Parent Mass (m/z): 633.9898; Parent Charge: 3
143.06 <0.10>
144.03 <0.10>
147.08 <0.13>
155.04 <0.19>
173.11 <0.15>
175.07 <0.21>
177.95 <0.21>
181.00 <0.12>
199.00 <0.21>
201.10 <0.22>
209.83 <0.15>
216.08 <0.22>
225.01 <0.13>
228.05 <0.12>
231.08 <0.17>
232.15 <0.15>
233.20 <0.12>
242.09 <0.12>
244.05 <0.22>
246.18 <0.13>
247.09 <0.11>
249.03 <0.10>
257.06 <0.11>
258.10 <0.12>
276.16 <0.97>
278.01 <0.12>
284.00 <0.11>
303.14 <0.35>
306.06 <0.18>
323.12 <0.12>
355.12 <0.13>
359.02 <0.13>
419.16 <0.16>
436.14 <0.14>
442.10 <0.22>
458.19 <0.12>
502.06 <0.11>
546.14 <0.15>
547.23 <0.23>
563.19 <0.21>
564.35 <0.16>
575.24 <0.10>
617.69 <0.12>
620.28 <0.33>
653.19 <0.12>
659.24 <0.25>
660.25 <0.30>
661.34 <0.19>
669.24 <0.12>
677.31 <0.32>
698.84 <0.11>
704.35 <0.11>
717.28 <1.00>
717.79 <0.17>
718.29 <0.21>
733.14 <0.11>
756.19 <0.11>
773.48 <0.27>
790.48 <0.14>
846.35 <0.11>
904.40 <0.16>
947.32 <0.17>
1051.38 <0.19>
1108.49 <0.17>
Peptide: [Carbamidomethyl]-QHLQLLYTEPGATDTR [55%] or QH[Carbamidomethyl]LQLLYTEPGATDTR [15%] or other [30%]
Measured neutral mass: 1898.948 Da
Peak labels, taking the likeliest candidate: y7 at 717.28, y2 at 276.16, y6 at 620.28, b5 at 677.31, y1 at 175.07, y5 at 563.19, b2-NH3 at 306.06, y9 at 947.32, b3-NH3 at 419.16, b6 at 790.48, b3 at 436.14, b2 at 323.12, y2-H2O at 258.10, b11++ or y12++ at 669.24, y13++ at 733.14, y8 at 846.35

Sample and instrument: The sample was digested using trypsin. Fragmentation was carried out by HCD. Fragment tolerance: 0.5 m/z.